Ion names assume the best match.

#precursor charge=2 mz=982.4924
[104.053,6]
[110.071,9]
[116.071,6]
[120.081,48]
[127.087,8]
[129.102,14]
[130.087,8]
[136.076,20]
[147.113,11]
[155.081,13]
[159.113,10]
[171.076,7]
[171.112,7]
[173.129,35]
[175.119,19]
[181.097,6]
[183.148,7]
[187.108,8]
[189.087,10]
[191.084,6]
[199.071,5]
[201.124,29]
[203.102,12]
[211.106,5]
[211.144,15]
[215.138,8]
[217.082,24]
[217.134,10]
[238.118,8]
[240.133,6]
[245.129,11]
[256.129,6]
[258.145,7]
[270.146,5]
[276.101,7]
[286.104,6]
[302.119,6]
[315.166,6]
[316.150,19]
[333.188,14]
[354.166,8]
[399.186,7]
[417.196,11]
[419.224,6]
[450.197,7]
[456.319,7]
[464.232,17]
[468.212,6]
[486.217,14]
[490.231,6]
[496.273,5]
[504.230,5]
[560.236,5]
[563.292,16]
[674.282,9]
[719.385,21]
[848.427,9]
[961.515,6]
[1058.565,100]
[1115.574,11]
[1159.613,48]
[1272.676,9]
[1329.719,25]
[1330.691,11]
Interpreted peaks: 104.053 = Imm-M | 171.076 = int TS-H2O | 171.112 = int GL | 173.129 = a2 | 175.119 = y1 | 183.148 = int PL-CO | 189.087 = int TS | 199.071 = int DT-H2O | 201.124 = b2 | 211.144 = int PL | 215.138 = int LT | 217.082 = int DT | 276.101 = int SMG | 316.150 = b3 | 333.188 = y3 | 399.186 = b4-H2O | 417.196 = b4 | 464.232 = y4 | 486.217 = b5-H2O | 496.273 = int PLEGV | 504.230 = b5 | 563.292 = y5 | 674.282 = b7-H2O | 719.385 = y7 | 848.427 = y8 | 961.515 = y9 | 1058.565 = y10 | 1159.613 = y11 | 1329.719 = y13
Sequence: SLDTSMGLTPLEGVVMGTR
Estimated probability: 99%
Competing matches: nothing close
Mods: none
Molecular formula: C82H142N22O29S2
Theoretical neutral mass: 1962.9754 Da
Error: -2.6 ppm
Explained intensity: 60%
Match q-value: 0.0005
Precursor neutral mass: 1962.970 Da

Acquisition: The proteins underwent trypsin digestion. Fragment spectra were generated by HCD and measured on Q Exactive.